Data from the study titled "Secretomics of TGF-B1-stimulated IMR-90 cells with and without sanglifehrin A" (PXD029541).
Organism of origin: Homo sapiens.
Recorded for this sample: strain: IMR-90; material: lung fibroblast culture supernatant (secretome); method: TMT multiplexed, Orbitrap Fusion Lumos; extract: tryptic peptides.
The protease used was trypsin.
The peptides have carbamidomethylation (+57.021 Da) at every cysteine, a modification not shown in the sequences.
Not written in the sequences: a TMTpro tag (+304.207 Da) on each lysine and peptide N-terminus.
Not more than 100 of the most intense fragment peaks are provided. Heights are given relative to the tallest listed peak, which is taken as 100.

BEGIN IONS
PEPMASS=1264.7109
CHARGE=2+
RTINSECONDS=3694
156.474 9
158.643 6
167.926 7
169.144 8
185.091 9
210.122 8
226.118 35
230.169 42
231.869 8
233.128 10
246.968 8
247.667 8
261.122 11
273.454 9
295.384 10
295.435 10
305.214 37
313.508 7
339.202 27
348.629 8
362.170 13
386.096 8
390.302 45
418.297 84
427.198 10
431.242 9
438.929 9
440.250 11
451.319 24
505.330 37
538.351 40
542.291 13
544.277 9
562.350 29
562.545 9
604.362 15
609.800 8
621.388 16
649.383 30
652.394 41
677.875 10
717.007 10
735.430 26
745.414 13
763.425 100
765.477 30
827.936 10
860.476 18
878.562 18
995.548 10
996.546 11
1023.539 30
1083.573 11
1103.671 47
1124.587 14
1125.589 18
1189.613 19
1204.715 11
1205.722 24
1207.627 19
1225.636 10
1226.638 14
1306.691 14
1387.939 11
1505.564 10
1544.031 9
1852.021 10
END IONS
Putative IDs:
1. LSGSNPYTTVTPQIINSK [99%]
Chemical formula: C100[13C]14H188N24[15N]4O35
Error: -2.8 ppm
From protein: Alpha-actinin-4 (ACTN4, O43707)
Fragment annotation:
b5 763.425
b1 418.297
y7 1103.671
a1 390.302
y3 652.394
y2 538.351
b2 505.330
cleaved tag 305.214
int(PQ) 226.118
b7 1023.539
y4 765.477
b4 649.383
b3 562.350
int(PQI) 339.202
a5 735.430
y1 451.319
b9-H2O 1207.627
b6 860.476
b8 isotope 1125.589
y5 878.562
a4 621.388
b8 1124.587
b9 isotope 1226.638
b10-H2O 1306.691
int(PYT) 362.170
b5-H2O 745.414
y8 1204.715
a7 isotope 996.546
int(PY) 261.122
int(TPQI) 440.250
a7 995.548
b9 1225.636
int(PY-CO) 233.128